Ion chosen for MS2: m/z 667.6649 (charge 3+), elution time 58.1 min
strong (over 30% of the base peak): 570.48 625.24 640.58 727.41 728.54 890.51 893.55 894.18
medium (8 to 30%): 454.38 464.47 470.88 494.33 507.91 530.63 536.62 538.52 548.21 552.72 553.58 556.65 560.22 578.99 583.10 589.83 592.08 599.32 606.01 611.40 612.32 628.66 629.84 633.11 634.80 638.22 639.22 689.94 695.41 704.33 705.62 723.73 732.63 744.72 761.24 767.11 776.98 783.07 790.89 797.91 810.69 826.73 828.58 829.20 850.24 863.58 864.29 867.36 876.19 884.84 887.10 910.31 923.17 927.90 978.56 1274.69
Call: SQSWSR[Methyl]GSPSTVSSSYKR
Conf.: high
Modified residues: methylation on R6
Monoisotopic mass: 1999.9712 Da
Precursor mass error: +0.9 ppm
Matched intensity: 34%
Bonds covered: 8 of 17
Neutral mass: 1999.973 Da
Residues the ladder does not order: S1-Q2, S3-R6, G7-S8, S10-T11, S15-R18
Annotated peaks:
y9^2	507.91
y4	553.58
y10^2	556.65
y12^2	628.66
b12^2	638.22
y5	640.58
y6	727.41
y6+i	728.54
y7	826.73
b16^2 or y15^2	850.24
b8	890.51
y16^2	893.55
b12	1274.69

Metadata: Species: Bos taurus. Proteolytic enzyme: trypsin. Spectra were acquired by CID fragmentation; the instrument was LTQ Orbitrap. Fragment m/z values are accurate only to about 0.5.